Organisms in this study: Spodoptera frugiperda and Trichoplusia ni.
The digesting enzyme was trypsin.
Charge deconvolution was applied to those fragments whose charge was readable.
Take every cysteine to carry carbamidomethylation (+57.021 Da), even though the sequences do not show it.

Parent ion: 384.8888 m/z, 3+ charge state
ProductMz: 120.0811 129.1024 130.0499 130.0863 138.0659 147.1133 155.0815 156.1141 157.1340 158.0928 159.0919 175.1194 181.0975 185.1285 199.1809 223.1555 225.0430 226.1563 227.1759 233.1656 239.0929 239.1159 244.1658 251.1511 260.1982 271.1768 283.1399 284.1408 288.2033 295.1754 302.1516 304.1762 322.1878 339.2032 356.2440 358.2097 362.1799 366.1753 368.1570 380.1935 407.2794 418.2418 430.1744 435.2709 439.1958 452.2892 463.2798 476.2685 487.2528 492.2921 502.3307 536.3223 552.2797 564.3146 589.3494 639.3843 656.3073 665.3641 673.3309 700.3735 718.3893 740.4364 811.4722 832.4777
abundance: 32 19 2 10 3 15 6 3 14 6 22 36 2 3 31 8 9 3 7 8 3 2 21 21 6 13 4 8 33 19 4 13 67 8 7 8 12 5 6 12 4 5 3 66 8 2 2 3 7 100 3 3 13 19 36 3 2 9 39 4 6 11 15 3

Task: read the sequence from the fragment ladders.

The neutral mass is 1151.645 Da for the 3+ precursor at m/z 384.8888.

y ladder, starting at 19.018 for water plus a proton, read from the C-terminus:
y1 175.1194: +156.1016 = R
y2 288.2033: +113.0839 = L/I
y4 492.2921: +204.0888 = a mass that would fit F + G
y5 589.3494: +97.0573 = P
Difference between MH+ and the last y ion: 563.30 = a gap, left open

b series, read from the N-terminus, starting from a proton (1.007):
b2 185.1285: +184.1212 = a mass that would fit A + L/I
b3 322.1878: +137.0593 = H
b4 435.2709: +113.0831 = L/I
b5 564.3146: +129.0437 = E
b7 718.3893: +154.0747 = a mass that would fit G + P
The gap from the last b ion to the whole peptide (MH+, less water) is 416.25, which corresponds to a gap, left open

Joining the ladders at b 718.3893 and y 492.2921: 57.02 = G
Joining the ladders at b 718.3893 and y 288.2033: 147.07 = F

Result: [184.1212 Da]HLEPGFLR, incomplete where a mass is shown. Read L as L or I.

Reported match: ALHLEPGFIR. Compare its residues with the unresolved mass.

184.1212 Da is AL, whose residues add up to 184.121.
Its calculated mass is 1151.645 Da, and the precursor gives 1151.645.

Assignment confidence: 99%
Peak identities:
  120.0811 imm. F
  155.0815 internal PG
  157.1340 a2
  158.0928 y1-NH3
  175.1194 y1
  185.1285 b2
  223.1555 internal LH-CO
  251.1511 internal LH
  271.1768 y2-NH3
  288.2033 y2
  295.1754 y5++
  302.1516 internal PGF
  304.1762 b3-H2O
  322.1878 b3
  362.1799 internal HLE-H2O
  380.1935 internal HLE
  407.2794 a4
  418.2418 y3-NH3
  435.2709 b4
  492.2921 y4
  536.3223 a5
  564.3146 b5
  589.3494 y5
  700.3735 b7-H2O
  718.3893 b7